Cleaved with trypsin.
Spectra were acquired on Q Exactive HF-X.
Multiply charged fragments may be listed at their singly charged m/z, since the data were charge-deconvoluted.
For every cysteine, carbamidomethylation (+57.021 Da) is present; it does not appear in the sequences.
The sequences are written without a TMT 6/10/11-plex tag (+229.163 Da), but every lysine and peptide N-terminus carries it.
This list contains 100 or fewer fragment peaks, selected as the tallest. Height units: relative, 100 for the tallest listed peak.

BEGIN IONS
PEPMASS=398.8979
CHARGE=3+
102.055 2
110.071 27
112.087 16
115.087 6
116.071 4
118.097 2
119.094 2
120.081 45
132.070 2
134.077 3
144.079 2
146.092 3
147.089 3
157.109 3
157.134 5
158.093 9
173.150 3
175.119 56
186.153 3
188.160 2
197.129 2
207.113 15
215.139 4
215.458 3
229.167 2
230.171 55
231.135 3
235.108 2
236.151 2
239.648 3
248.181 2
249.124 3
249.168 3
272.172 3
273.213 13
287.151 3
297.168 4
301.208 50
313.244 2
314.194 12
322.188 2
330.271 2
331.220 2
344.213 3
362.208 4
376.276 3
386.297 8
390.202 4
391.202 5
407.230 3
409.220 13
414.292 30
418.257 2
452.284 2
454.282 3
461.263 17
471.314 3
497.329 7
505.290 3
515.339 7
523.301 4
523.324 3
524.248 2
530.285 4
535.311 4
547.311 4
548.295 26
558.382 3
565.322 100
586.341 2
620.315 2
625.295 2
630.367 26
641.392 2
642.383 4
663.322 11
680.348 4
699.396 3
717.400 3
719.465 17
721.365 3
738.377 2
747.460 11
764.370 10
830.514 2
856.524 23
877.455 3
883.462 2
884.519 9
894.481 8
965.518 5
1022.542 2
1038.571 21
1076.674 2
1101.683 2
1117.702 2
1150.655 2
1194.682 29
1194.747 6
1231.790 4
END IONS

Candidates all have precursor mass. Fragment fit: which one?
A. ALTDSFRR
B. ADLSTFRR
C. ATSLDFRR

The answer is A.

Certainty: 0.99
Fragment annotation: 112.09 (immonium R-NH3), 120.08 (immonium F), 157.11 (y1-H2O), 158.09 (y1-NH3), 175.12 (y1), 197.13 (int. LT-H2O), 207.11 (int. SF-CO), 215.14 (int. LT), 230.17 (whole tag), 231.14 (y3-NH3^2+), 235.11 (int. SF), 239.65 (y3^2+), 273.21 (a1), 301.21 (b1), 314.19 (y2-NH3), 331.22 (y2), 386.30 (a2), 391.20 (y6^2+), 414.29 (b2), 461.26 (y3-NH3), 497.33 (b3-H2O), 515.34 (b3), 547.31 (y4-H2O), 548.30 (y4-NH3), 565.32 (y4), 630.37 (b4), 663.32 (y5-NH3), 680.35 (y5), 717.40 (b5), 764.37 (y6-NH3), 877.46 (y7-NH3), 894.48 (y7), 1194.68 (parent)